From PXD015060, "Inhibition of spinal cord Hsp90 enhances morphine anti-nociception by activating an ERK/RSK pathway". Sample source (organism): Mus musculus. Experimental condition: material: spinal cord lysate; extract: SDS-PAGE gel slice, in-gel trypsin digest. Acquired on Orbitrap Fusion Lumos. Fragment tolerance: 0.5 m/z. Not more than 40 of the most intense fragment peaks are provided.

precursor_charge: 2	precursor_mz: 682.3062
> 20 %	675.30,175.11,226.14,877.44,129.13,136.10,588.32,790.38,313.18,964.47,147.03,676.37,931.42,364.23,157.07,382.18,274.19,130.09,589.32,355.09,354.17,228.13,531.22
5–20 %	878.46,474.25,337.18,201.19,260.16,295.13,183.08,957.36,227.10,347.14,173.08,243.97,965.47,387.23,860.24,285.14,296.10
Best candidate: (-nh3)-QNSSSSDSGGSIVR [almost certain, 99%]
Modified residues: ammonia loss on the N-terminus
Elemental formula: C52H86N18O25
Theoretical neutral mass: 1362.6012 Da
Bonds covered: 12 of 13
Species: Mus musculus
Neutral mass: 1362.598 Da
Fragment annotation:
  157.07 y1-H2O
  175.11 y1
  226.14 b2
  274.19 y2
  285.14 a3
  295.13 b3-H2O
  313.18 b3
  382.18 b4-H2O
  387.23 y3
  474.25 y4
  531.22 y5
  588.32 y6
  589.32 y6 isotope
  675.30 y7
  676.37 y7 isotope
  790.38 y8
  877.44 y9
  878.46 y9 isotope
  964.47 y10
  965.47 y10 isotope